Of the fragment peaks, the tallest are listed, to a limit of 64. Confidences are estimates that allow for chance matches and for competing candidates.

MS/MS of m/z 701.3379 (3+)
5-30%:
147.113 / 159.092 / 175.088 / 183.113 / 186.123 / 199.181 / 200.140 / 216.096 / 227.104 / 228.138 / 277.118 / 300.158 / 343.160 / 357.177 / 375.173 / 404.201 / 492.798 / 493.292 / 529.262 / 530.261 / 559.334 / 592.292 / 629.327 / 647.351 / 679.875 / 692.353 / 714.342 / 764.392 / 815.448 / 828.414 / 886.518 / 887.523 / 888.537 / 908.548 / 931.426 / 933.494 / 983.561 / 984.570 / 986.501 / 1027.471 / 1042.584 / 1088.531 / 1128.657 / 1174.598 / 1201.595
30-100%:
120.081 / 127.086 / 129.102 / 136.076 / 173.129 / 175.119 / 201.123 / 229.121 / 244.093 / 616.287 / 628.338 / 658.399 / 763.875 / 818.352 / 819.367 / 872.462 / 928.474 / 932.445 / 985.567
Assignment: DIAFEVEDC[Carbamidomethyl]DHIVQK[Carbamidomethyl]AR (fair)
Precursor neutral mass: 2100.992 Da
Annotated peaks:
120.081,F immonium
175.119,y(1)
201.123,a(2)
229.121,b(2)
300.158,b(3)
559.334,y(4)
658.399,y(5)
714.342,y(11) 2+
763.875,y(12) 2+
908.548,y(7)

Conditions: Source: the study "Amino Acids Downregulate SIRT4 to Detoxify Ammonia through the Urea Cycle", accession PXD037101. The sample originates from Mus musculus. Recorded for this sample: material: liver; extract: carbamyl-lysine peptide immunoenrichment. Enzymatic digestion was performed using trypsin. Fragment spectra were generated by HCD and measured on Orbitrap Fusion Lumos.